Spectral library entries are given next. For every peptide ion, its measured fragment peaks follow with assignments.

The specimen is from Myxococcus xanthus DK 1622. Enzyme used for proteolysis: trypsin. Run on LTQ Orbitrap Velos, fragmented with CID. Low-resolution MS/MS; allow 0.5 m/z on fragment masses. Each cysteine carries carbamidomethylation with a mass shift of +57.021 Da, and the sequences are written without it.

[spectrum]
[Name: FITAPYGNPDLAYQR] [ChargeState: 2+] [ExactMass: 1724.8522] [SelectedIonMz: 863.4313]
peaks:
344.33 [133] b3-H2O
362.30 [38] b3
387.20 [44]
415.33 [143] b4-H2O
432.30 [34]
433.40 [65] b4
466.27 [89] y3
472.32 [69]
473.31 [45]
537.54 [104] y4
541.27 [157]
542.42 [63]
587.38 [62]
604.60 [53]
609.43 [36]
641.59 [49]
647.56 [456] y11++
650.38 [336] y5
651.36 [73] y5 isotope
682.76 [142] y12++
683.49 [103]
708.26 [84]
709.60 [67]
726.61 [32]
733.35 [118]
734.35 [55]
736.05 [32]
744.39 [45]
749.32 [33]
750.35 [48] b7
771.64 [82]
783.56 [82]
784.56 [60]
788.65 [67]
827.73 [35]
828.65 [38]
844.88 [111]
845.50 [169] y7-NH3
846.34 [138]
847.44 [104]
848.62 [35]
906.60 [51]
924.52 [46]
941.62 [38]
942.57 [42]
976.66 [101] y8
998.74 [76]
999.58 [118]
1000.74 [41]
1033.54 [136] y9
1034.51 [62] y9 isotope
1097.67 [36]
1167.52 [234]
1168.56 [80]
1189.90 [63]
1196.75 [42] y10
1243.06 [35]
1253.73 [52]
1254.88 [46]
1260.80 [36] b12
1293.77 [1000] y11
1294.73 [467] y11 isotope
1364.72 [43] y12
1465.74 [73] y13
Est. probability: 99%

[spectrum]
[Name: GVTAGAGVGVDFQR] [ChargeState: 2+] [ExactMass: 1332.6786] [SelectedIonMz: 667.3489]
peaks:
429.39 [128]
431.27 [164]
439.25 [204] b6-H2O
450.27 [215] y3
457.21 [152] b6
458.27 [104]
486.19 [93]
496.27 [92] b7-H2O
514.29 [92] b7
530.39 [119]
537.48 [167]
539.22 [186]
544.93 [78]
551.32 [111]
553.30 [126]
554.39 [135]
565.30 [281] y4
566.19 [117] y4 isotope
567.25 [76]
568.33 [112]
585.39 [134]
587.21 [78]
589.64 [209]
593.48 [78]
595.36 [410] b8-H2O
596.38 [184] b8-H2O isotope
601.35 [147]
602.38 [113]
604.61 [105]
611.52 [75]
613.35 [360] b8
621.32 [83]
622.44 [89]
623.29 [103]
624.22 [105]
631.40 [79]
637.34 [112]
638.38 [93]
639.26 [195]
645.30 [79]
648.44 [238]
649.33 [1000]
650.30 [361]
651.38 [74]
652.51 [91]
657.73 [177]
658.54 [462] p-H2O++
715.33 [88]
721.40 [886] y6
722.39 [293] y6 isotope
751.51 [91] b10-H2O
769.57 [111] b10
820.55 [179] y7
821.83 [99]
829.42 [78]
843.55 [78]
877.48 [500] y8
878.57 [128] y8 isotope
884.33 [74] b11
886.47 [86]
903.48 [87]
1005.51 [162] y10
1089.59 [96]
1106.81 [116]
Est. probability: 99%